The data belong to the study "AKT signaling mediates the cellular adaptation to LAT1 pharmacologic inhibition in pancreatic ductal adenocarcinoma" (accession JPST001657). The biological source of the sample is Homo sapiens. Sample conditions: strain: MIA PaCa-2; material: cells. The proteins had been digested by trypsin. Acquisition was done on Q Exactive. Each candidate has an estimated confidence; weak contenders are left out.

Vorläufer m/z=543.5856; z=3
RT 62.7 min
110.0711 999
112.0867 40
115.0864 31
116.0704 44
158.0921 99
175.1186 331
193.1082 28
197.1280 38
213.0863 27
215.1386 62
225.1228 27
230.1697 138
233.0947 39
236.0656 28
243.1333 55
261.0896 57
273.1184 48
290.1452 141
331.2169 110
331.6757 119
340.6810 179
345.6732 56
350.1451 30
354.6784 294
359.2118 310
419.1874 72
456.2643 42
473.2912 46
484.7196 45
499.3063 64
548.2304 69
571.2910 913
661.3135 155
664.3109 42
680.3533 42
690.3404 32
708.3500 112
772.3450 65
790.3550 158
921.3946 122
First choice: [TMT6plex]-EPDHMELEEDR
Match confidence: very strong, 99%
Formula: C64[13C]4H106N17[15N]O26S
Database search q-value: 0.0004
Protein: Proton-coupled zinc antiporter SLC30A1 (SLC30A1, Q9Y6M5)
Protein's organism: Homo sapiens
Stretches of unproven order: none
Assigned peaks:
110.0711 999 = imm(H)
112.0867 40 = imm(R-17)
115.0864 31 = ?
116.0704 44 = ?
158.0921 99 = y1-17
175.1186 331 = y1
193.1082 28 = ?
197.1280 38 = ?
213.0863 27 = PD internal
215.1386 62 = EL-28 internal
225.1228 27 = EL-18 internal
230.1697 138 = cleaved tag
233.0947 39 = ME-28 internal
236.0656 28 = ?
243.1333 55 = EL internal
261.0896 57 = ME internal
273.1184 48 = y2-17
290.1452 141 = y2
331.2169 110 = a1
331.6757 119 = ?
340.6810 179 = ?
345.6732 56 = b4-18^2
350.1451 30 = PDH internal
354.6784 294 = b4^2
359.2118 310 = b1
419.1874 72 = y3
456.2643 42 = b2
473.2912 46 = ?
484.7196 45 = b6^2
499.3063 64 = ?
548.2304 69 = y4
571.2910 913 = b3
661.3135 155 = y5
664.3109 42 = ?
680.3533 42 = a4
690.3404 32 = b4-18
708.3500 112 = b4
772.3450 65 = y6-18
790.3550 158 = y6
921.3946 122 = y7